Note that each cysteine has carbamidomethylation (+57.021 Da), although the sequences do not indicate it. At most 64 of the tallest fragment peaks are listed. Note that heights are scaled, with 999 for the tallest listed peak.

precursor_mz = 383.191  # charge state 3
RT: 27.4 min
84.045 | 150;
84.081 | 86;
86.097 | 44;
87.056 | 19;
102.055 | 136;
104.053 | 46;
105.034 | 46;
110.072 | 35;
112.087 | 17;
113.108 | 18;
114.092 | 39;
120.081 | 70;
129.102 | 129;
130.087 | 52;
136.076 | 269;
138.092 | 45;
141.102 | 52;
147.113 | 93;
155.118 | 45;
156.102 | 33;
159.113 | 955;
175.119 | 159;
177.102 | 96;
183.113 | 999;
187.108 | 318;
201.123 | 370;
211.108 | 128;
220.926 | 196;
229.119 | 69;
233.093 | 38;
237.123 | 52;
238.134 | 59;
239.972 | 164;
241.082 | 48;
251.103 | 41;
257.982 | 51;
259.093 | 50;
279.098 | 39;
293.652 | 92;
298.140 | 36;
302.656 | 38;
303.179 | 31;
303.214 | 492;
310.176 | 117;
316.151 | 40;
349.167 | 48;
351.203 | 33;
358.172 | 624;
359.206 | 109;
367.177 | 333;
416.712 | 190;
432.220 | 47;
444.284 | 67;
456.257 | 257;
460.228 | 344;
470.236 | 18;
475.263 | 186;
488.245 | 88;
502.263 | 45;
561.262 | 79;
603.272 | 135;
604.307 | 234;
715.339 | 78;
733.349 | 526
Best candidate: EVSVEEGDKR (near certain, 99%)
Mods: none
Formula: C46H78N14O20
Calculated mass: 1146.5517 Da
Protein: UDP-3-O-acyl-N-acetylglucosamine deacetylase (lpxC, P47205)
Residues whose order the peaks leave open: E1-V2, G7-D8
Annotated peaks: 84.05: E-H2O immonium; 84.08: K-NH3 immonium; 102.06: a1; 112.09: R-NH3 immonium; 159.11: int VS-CO; 175.12: y1; 187.11: int VS; 201.12: a2; 211.11: b2-H2O; 229.12: b2; 238.13: y4^2; 241.08: int EE-H2O; 259.09: int EE; 293.65: y5-H2O^2; 298.14: b3-H2O; 302.66: y5^2; 303.21: y2; 316.15: b3; 358.17: y6-H2O^2; 367.18: y6^2; 416.71: y7^2; 460.23: y8^2; 475.26: y4; 604.31: y5; 715.34: y6-H2O; 733.35: y6

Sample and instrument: organism=Pseudomonas aeruginosa PAO1. Sample conditions: strain: PAO1; material: cell lysate; medium: iron-starvation medium. The proteins were cleaved with trypsin. Which instrument? Q Exactive.